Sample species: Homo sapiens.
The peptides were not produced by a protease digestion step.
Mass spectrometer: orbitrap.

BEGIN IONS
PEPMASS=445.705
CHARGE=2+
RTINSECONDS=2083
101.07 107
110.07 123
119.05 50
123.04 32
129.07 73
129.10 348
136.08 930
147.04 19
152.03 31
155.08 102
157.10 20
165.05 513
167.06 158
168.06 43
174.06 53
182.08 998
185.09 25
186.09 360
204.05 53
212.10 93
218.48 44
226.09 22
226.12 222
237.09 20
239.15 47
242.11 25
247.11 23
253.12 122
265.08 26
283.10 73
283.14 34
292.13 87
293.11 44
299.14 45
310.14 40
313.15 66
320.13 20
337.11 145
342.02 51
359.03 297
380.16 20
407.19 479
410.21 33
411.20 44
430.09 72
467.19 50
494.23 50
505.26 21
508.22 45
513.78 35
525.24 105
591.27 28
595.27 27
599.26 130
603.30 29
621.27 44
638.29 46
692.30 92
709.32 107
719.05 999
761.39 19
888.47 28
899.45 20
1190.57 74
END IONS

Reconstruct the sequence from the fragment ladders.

Precursor m/z 445.705, charge 2+, neutral mass 889.395 Da.

y-ion ladder, read starting at the C-terminus, from H2O plus a proton (19.018):
y1 182.08: +163.06 = Y
y2 253.12: +71.04 = A
y3 310.14: +57.02 = G
y4 407.19: +97.05 = P
y5 494.23: +87.04 = S
y6 591.27: +97.04 = P
Taking the last y ion from MH+ leaves 299.13 = a stretch of undetermined residues

Series: b; read from: N-terminus; start: a proton (1.007):
b2 186.09: +185.08 = possibly A + N, or G + Q
b 638.29: +452.20 = a stretch of undetermined residues
b 709.32: +71.03 = A
What is left from the last b ion to MH+ less water: 163.07 = Y

The complement of y 591.27 lies 114.05 from b 186.09: N

Partial sequence: <gap 185.08>NPSPGAY.

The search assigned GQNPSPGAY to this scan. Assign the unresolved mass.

- GQ: calculated 185.080, observed 185.08
The whole peptide comes to 889.393 Da, against 889.395 measured.

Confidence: 0.99
Assigned peaks: y1 (182.08), immonium Y (136.08), y4 (407.19), b2 (186.09), internal-PGA (226.12), y2 (253.12), b8 (709.32), immonium Q (101.07), internal-PG (155.08), internal-NP (212.10), b8-17 (692.30), y3-18 (292.13), b3-17 (283.10), internal-GA (129.07), internal-SPGA (313.15), y5 (494.23), b5-17 (467.19), b7 (638.29), internal-NPS (299.14), b7-17 (621.27), y3 (310.14), internal-PSPGA (410.21), y6 (591.27), internal-PS (185.09), internal-SPG (242.11), b4-17 (380.16), internal-PS-28 (157.10)